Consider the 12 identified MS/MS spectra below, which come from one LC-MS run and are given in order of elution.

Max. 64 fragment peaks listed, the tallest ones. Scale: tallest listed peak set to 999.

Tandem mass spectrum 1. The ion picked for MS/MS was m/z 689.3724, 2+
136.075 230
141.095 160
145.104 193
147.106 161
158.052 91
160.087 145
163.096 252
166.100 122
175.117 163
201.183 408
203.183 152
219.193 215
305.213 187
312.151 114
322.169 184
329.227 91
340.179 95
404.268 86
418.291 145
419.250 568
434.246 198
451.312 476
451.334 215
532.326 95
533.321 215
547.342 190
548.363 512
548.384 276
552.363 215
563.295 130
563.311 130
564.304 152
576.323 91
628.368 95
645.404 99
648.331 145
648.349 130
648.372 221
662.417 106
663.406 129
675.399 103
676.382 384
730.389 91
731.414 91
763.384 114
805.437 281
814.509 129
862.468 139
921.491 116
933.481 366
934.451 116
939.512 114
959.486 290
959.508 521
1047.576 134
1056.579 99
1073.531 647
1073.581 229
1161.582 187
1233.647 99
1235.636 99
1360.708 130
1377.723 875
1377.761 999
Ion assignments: {"175.12": "y1", "305.21": "whole tag", "419.25": "b1", "648.35": "y6", "763.38": "y7", "959.51": "y9"}
Candidates:
- [+304.2054]-NPVDMIASAR 90%
Formula: C51[13C]7H100N17[15N]O18S | Intensity explained: 12% | Bond coverage: 4 of 9 | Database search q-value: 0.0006 | Residues whose order the peaks leave open: P2-V3, M5-A9

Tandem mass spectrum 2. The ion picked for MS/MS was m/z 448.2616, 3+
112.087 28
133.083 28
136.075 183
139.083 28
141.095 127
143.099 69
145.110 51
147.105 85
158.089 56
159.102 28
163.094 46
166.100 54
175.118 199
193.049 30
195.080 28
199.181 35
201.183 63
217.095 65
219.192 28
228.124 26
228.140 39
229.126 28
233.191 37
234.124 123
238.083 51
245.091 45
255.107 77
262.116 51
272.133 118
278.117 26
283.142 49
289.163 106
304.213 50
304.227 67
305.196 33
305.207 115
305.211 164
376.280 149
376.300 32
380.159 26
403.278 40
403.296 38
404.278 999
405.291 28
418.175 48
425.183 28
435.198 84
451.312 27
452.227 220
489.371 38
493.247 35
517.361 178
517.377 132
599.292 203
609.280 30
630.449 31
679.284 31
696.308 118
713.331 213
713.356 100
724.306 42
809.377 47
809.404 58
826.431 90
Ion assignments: {"112.09": "R-17 immonium", "136.08": "Y immonium", "175.12": "y1", "234.12": "internal NF-28", "262.12": "internal NF", "272.13": "y2-17", "289.16": "y2", "305.21": "whole tag", "376.28": "a1", "404.28": "b1", "425.18": "internal NFY", "435.20": "y3-17", "452.23": "y3", "489.37": "a2", "517.36": "b2", "599.29": "y4", "630.45": "b3", "696.31": "y5-17", "713.33": "y5", "809.40": "y6-17", "826.43": "y6"}
Candidates:
- [+304.2054]-VILNFYNR 99%
Formula: C56[13C]7H99N16[15N]O15 | Intensity explained: 61% | Bond coverage: 7 of 7 | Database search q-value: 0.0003 | Residues whose order the peaks leave open: none

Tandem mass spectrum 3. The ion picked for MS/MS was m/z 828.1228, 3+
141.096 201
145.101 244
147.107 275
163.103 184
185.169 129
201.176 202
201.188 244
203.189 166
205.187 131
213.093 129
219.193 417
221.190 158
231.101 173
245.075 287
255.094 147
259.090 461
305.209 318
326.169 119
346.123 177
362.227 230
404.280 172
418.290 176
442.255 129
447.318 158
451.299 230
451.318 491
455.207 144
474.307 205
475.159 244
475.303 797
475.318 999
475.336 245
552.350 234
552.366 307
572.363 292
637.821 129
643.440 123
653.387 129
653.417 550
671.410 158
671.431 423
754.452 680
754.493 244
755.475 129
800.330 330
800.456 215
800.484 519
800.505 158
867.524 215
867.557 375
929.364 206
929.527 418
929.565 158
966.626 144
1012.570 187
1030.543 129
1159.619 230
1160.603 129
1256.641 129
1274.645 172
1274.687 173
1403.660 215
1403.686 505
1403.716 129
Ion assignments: {"326.17": "internal PVE", "346.12": "internal TED", "451.32": "y1", "475.30": "y6-17(2+)", "475.32": "b2", "552.37": "y2", "653.39": "y9-18(2+)", "653.42": "y3", "800.48": "b5", "867.56": "y5", "929.53": "b6", "966.63": "y6", "1012.57": "b7-18", "1159.62": "b8", "1256.64": "b9-18", "1274.65": "b9", "1403.69": "b10"}
Candidates:
- [+304.2054]-GLPVEETEDELVITTTK[+304.2054] 99%
Formula: C95[13C]14H184N24[15N]2O38 | Intensity explained: 38% | Bond coverage: 11 of 16 | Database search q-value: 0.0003 | Residues whose order the peaks leave open: G1-L2, P3-E5, T7-E8, I13-T14

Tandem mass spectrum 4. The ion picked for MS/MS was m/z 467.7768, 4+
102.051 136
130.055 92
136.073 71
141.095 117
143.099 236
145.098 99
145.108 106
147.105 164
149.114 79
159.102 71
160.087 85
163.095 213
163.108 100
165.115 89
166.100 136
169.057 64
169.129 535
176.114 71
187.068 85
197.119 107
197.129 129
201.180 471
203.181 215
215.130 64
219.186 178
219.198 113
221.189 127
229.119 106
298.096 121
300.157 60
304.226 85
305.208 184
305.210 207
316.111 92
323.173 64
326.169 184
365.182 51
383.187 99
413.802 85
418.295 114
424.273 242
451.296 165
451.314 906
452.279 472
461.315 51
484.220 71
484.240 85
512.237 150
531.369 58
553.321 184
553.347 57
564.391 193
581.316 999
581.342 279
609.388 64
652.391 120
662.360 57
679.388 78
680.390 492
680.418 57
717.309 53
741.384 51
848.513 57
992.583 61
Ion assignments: {"305.21": "whole tag", "316.11": "internal EGE", "326.17": "internal EVP", "383.19": "internal PVEG", "451.31": "y1", "452.28": "b1", "553.32": "a2", "564.39": "y2", "581.32": "b2", "652.39": "a3", "680.39": "b3", "992.58": "y6"}
Candidates:
- [+304.2054]-FEVPVEGELIK[+304.2054] 99%
Formula: C73[13C]14H142N18[15N]2O24 | Intensity explained: 39% | Bond coverage: 6 of 10 | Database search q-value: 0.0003 | Residues whose order the peaks leave open: P4-V5, E6-L9

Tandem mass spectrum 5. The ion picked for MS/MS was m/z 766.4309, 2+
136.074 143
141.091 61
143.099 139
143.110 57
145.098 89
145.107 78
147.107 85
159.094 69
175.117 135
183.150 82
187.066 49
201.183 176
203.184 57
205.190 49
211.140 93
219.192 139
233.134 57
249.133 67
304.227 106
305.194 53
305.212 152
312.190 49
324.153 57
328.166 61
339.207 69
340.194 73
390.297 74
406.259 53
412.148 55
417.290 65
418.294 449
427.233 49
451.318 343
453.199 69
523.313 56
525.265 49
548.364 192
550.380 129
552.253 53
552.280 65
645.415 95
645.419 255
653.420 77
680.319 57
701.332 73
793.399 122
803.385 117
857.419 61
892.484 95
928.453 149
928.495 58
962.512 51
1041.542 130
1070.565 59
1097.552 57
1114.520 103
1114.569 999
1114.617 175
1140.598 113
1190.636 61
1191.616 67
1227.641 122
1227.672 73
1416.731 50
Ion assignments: {"159.09": "W immonium", "175.12": "y1", "305.21": "whole tag", "312.19": "internal PLT", "390.30": "a1", "418.29": "b1", "803.39": "y6", "1097.55": "y9-17", "1114.57": "y9"}
Candidates:
- [+304.2054]-IPLTPVMWDR 90%
Formula: C64[13C]7H114N17[15N]O17S | Intensity explained: 29% | Bond coverage: 3 of 9 | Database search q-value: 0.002 | Residues whose order the peaks leave open: P2-T4, P5-D9

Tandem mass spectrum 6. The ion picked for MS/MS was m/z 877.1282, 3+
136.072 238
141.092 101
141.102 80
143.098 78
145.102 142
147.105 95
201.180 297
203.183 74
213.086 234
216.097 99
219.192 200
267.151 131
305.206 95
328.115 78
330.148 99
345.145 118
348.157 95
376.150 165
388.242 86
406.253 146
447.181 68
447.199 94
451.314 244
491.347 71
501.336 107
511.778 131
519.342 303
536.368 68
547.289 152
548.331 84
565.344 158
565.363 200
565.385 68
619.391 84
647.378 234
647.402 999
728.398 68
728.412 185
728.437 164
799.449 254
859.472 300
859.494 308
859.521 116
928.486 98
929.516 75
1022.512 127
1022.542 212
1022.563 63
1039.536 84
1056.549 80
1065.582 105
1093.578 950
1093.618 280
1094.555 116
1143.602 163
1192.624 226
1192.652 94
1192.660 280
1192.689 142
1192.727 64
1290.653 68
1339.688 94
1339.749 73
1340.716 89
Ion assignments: {"136.07": "Y immonium", "213.09": "internal PD", "216.10": "internal SQ", "376.15": "internal PDY", "406.25": "b1", "447.18": "internal PDYA", "451.31": "y1", "491.35": "a2", "501.34": "b2-18", "519.34": "b2", "548.33": "y2-17", "565.36": "y2", "619.39": "a3", "647.40": "b3", "728.41": "y3", "799.45": "y4", "859.47": "b5", "928.49": "y5", "1022.54": "b6", "1039.54": "y6-17", "1056.55": "y6", "1065.58": "a7", "1093.58": "b7", "1143.60": "y7", "1192.65": "b8", "1290.65": "y8", "1339.69": "b9"}
Candidates:
- [+304.2054]-TLQPDYAVFFSQEAYNK[+304.2054] 99%
Formula: C108[13C]14H181N27[15N]2O35 | Intensity explained: 54% | Bond coverage: 15 of 16 | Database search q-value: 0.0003 | Residues whose order the peaks leave open: P4-D5

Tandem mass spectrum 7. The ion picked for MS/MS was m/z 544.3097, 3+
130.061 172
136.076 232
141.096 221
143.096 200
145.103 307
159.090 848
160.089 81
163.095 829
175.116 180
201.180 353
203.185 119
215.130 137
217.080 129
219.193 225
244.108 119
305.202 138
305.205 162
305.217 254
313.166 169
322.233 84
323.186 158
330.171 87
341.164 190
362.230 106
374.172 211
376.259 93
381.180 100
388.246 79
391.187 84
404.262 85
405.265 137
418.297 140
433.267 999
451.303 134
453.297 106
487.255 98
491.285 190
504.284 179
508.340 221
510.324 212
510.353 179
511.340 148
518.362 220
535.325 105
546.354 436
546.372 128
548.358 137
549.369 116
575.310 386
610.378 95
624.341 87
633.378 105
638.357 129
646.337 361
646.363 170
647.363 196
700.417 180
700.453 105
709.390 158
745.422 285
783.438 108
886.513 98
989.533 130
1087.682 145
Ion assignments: {"159.09": "W immonium", "175.12": "y1", "374.17": "y3-17", "391.19": "y3", "433.27": "b1", "487.26": "y4-17", "504.28": "y4", "518.36": "a2", "546.35": "b2", "575.31": "y5", "646.36": "y6", "700.42": "b4", "745.42": "y7", "886.51": "b5"}
Candidates:
- [+304.2054]-QLPGWVAALSER 99%
Formula: C67[13C]7H119N20[15N]O20 | Intensity explained: 34% | Bond coverage: 9 of 11 | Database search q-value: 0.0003 | Residues whose order the peaks leave open: P3-G4, S10-E11

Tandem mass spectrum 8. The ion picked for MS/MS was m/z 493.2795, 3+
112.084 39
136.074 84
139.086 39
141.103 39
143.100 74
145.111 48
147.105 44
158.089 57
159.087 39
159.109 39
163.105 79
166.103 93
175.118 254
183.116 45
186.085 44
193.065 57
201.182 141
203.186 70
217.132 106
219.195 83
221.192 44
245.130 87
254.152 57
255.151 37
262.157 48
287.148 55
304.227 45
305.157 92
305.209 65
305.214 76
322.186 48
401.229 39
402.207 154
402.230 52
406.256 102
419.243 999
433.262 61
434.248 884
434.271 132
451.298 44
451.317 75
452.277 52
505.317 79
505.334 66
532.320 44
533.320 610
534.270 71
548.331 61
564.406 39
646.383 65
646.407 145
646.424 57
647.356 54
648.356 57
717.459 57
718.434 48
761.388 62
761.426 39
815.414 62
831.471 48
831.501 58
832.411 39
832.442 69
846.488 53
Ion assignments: {"175.12": "y1", "217.13": "internal PF-28", "245.13": "internal PF", "305.16": "y2-17", "305.21": "whole tag", "322.19": "y2", "401.23": "y3-18", "402.21": "y3-17", "406.26": "a1", "419.24": "y3", "434.25": "b1", "505.33": "a2", "533.32": "b2", "534.27": "y4", "646.41": "b3", "647.36": "y5", "761.39": "y6", "815.41": "y7-17", "831.50": "b5", "832.44": "y7"}
Candidates:
- [+304.2054]-EVLANLDPFR 99%
Formula: C60[13C]7H108N17[15N]O19 | Intensity explained: 61% | Bond coverage: 9 of 9 | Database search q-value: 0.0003 | Residues whose order the peaks leave open: none

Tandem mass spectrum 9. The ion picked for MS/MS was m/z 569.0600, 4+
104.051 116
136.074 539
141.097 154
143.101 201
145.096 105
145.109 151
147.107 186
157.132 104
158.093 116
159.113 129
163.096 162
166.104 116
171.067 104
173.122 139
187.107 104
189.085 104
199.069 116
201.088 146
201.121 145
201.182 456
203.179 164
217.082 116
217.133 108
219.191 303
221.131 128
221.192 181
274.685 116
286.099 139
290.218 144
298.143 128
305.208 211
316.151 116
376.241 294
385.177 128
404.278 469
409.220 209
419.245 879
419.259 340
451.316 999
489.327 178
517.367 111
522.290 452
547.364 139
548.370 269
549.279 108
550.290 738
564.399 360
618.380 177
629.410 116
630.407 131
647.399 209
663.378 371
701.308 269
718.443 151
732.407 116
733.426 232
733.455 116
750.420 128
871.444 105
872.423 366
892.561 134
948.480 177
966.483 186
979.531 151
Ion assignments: {"136.07": "Y immonium", "274.69": "y2(2+)", "305.21": "whole tag", "404.28": "b1", "451.32": "y1", "517.37": "b2", "548.37": "y2", "733.43": "b4", "979.53": "b6-18"}
Candidates:
- [+304.2054]-VLTDYTFVYFGDPK[+304.2054] 90%
Formula: C95[13C]14H161N21[15N]2O29 | Intensity explained: 22% | Bond coverage: 5 of 13 | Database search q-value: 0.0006 | Residues whose order the peaks leave open: T3-D4, Y5-D12

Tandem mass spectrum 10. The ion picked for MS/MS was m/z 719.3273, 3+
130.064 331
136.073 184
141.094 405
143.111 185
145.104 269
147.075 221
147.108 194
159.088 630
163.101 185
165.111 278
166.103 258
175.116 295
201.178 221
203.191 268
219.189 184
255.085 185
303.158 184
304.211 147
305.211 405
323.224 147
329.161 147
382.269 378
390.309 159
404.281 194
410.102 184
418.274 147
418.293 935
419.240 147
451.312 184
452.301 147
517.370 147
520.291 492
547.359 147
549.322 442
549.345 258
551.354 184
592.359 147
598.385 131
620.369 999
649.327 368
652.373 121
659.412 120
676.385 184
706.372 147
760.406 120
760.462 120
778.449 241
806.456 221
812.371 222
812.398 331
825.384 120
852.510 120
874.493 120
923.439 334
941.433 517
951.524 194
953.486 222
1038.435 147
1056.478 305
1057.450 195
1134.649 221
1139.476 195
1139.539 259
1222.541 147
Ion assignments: {"136.07": "Y immonium", "175.12": "y1", "305.21": "whole tag", "390.31": "a1", "410.10": "internal M[+15.9949]M[+15.9949]D", "418.29": "b1", "419.24": "y3", "520.29": "y4", "549.35": "b2", "620.37": "b3", "649.33": "y5", "806.46": "b4", "812.40": "y6", "923.44": "y7-18", "941.43": "y7", "953.49": "b5", "1038.44": "y8-18", "1056.48": "y8"}
Candidates:
- [+304.2054]-IMAWM[+15.9949]M[+15.9949]DEYETIMR 99%
Formula: C86[13C]7H146N21[15N]O28S4 | Intensity explained: 41% | Bond coverage: 12 of 13 | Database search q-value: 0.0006 | Residues whose order the peaks leave open: I12-M13

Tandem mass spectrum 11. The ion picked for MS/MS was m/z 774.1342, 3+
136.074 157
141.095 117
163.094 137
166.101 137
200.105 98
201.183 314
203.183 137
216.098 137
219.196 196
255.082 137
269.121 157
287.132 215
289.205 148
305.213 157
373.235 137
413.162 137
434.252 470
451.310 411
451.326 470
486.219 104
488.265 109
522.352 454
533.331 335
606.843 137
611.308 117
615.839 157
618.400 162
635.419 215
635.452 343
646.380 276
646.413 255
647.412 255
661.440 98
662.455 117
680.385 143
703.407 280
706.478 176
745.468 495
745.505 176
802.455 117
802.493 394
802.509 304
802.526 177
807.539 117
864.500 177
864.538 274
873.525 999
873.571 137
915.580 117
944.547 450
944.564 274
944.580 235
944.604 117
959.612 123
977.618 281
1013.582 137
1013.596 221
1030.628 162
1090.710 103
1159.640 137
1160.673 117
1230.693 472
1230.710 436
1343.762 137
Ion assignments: {"216.10": "internal SQ", "269.12": "internal ASQ-18", "287.13": "internal ASQ", "305.21": "whole tag", "434.25": "b1", "451.33": "y1", "522.35": "y2", "533.33": "b2", "618.40": "a3", "646.41": "b3", "706.48": "y4", "745.47": "b4", "802.49": "b5", "807.54": "y5", "864.54": "y6", "873.53": "b6", "944.56": "b7", "959.61": "y7-18", "977.62": "y7", "1013.60": "b8-18", "1090.71": "y8", "1159.64": "b9", "1230.69": "b10", "1343.76": "b11"}
Candidates:
- [+304.2054]-EVLVGAASQAIIGTALAK[+304.2054] 99%
Formula: C90[13C]14H182N26[15N]2O30 | Intensity explained: 48% | Bond coverage: 15 of 17 | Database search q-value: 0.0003 | Residues whose order the peaks leave open: S8-Q9, A15-L16

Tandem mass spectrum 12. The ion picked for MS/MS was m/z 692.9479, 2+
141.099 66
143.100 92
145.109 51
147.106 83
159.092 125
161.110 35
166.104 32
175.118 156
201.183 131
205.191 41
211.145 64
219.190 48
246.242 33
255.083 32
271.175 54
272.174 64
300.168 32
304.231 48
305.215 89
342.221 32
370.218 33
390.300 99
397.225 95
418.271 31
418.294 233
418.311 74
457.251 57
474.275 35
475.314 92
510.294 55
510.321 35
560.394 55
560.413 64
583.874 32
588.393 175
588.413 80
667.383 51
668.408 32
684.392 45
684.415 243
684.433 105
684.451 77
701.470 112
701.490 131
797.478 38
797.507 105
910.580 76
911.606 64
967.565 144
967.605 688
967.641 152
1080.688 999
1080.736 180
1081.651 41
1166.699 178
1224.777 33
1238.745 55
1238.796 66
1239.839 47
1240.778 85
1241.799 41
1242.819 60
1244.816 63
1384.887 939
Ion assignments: {"159.09": "W immonium", "175.12": "y1", "271.18": "y2-17", "390.30": "a1", "418.29": "b1", "457.25": "y3-17", "474.28": "y3", "475.31": "b2", "560.41": "a3", "588.39": "b3", "667.38": "y5-17", "684.42": "y5", "684.43": "precursor-17(2+)", "701.49": "b4", "797.51": "y6", "910.58": "y7", "911.61": "b6", "967.61": "y8", "1384.89": "precursor"}
Candidates:
- [+304.2054]-IGLIPLWIR 99%
Formula: C61[13C]7H113N16[15N]O13 | Intensity explained: 47% | Bond coverage: 6 of 8 | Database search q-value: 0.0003 | Residues whose order the peaks leave open: P5-L6, W7-I8

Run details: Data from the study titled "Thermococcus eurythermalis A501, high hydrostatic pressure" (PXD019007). Source species: Thermococcus eurythermalis. Recorded for this sample: strain: A501; material: cells; medium: Thermococcales rich medium; genome: CP008887-CP008888. Proteolytic enzyme: trypsin. Run on TripleTOF 5600.